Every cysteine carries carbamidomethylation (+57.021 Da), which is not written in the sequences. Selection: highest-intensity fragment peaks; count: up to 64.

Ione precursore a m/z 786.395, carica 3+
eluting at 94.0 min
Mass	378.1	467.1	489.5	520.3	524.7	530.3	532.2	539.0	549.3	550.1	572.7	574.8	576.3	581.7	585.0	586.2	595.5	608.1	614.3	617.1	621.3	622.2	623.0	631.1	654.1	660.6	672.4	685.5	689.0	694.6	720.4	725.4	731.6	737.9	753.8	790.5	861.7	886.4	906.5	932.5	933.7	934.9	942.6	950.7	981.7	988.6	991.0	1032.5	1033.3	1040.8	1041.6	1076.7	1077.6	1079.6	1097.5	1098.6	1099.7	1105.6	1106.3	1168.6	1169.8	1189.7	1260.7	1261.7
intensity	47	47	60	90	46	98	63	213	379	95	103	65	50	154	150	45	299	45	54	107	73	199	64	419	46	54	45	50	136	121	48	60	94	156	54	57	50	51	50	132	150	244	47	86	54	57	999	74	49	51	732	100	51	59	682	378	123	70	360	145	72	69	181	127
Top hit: SFVNKDVSQALAPFKSM(ox)ITEE (near certain)
Modified residues: oxidation on M17
Calculated mass: 2356.1621 Da
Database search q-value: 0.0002
Protein's organism: Schizosaccharomyces pombe
Measured neutral mass: 2356.163 Da
Peaks accounted for: 378.1 (y3), 725.4 (y6), 1097.5 (y9), 549.3 (y9^2), 1168.6 (y10), 585.0 (y10^2), 790.5 (b7), 1076.7 (b10), 539.0 (b10^2), 1189.7 (b11), 595.5 (b11^2), 1260.7 (b12), 631.1 (b12^2), 694.6 (b19^3), 1105.6 (b20^2), 1079.6 (y9-H2O), 988.6 (b9-NH3), 1077.6 (b10 M+1), 1098.6 (y9 M+1), 1169.8 (y10 M+1), 1261.7 (b12 M+1)

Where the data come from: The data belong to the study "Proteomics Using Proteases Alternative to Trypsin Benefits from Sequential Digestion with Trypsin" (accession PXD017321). organism=Schizosaccharomyces pombe OY26. Sample conditions: strain: oy26; material: whole cell lysate; extract: in-gel digest with GluC. Digest: Glu-C. Data were collected with CID fragmentation on LTQ Orbitrap Elite. Low-resolution MS/MS; allow 0.5 m/z on fragment masses.